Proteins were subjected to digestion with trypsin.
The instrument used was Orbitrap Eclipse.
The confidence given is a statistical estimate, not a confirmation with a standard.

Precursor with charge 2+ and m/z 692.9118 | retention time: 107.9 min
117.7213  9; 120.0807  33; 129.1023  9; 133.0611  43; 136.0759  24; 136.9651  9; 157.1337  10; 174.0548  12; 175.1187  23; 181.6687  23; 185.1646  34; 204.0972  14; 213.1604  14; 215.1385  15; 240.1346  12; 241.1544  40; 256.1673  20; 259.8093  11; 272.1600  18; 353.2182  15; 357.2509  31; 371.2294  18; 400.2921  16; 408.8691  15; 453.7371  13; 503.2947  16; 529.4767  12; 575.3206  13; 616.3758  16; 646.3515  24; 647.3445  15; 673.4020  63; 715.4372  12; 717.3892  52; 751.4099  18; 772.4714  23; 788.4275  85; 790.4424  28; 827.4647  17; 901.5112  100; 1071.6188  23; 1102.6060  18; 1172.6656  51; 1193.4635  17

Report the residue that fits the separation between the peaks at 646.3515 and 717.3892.
Subtraction gives 71.0377, which matches the residue mass of alanine (A) (71.0371).

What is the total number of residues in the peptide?
It has 14 residues.

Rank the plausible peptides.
{"VLTGILAAALESAR": "very high"}

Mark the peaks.
175.12 y_1, 185.16 a_2, 213.16 b_2, 215.14 int. LT, 256.17 int. LAA, 272.16 int. LTG, 353.22 b_4-H2O, 371.23 b_4, 575.32 y_5, 646.35 y_6, 717.39 y_7, 788.43 y_8, 901.51 y_9, 1071.62 y_11, 1172.67 y_12